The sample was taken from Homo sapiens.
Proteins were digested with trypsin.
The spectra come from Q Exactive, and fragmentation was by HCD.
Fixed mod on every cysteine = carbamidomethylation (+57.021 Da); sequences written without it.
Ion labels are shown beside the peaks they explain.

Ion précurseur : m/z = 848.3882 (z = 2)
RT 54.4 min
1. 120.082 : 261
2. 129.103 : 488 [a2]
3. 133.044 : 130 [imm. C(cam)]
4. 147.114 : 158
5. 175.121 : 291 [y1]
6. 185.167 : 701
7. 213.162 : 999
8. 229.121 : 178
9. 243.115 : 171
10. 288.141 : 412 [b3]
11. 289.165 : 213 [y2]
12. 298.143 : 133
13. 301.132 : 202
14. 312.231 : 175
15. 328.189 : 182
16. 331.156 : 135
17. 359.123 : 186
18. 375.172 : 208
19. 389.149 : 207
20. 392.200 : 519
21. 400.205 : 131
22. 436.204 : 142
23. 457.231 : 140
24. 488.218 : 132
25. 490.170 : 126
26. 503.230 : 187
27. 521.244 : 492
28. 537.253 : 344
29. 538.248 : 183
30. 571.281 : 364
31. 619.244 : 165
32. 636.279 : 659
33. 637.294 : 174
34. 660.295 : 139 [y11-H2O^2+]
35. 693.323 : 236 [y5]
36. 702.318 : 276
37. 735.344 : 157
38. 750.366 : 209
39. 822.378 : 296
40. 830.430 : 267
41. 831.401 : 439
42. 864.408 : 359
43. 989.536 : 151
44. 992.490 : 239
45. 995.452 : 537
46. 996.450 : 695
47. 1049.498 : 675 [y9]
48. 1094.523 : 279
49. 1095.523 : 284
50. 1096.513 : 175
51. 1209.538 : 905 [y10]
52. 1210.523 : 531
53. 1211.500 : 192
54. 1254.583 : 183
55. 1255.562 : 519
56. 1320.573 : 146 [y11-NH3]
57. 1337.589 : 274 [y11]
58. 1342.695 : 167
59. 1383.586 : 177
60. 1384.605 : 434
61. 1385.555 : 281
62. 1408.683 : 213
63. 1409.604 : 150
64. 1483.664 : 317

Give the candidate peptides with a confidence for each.
GVMAQCGGLECMLNR 0.99

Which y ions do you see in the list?
y1, y2, y5, y9, y10 and y11.

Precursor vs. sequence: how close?
Theoretical m/z 848.3753; mass error +15.2 ppm.

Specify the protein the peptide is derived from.
E3 ubiquitin-protein ligase UBR4 (UBR4, Q5T4S7), residues 4477 to 4491.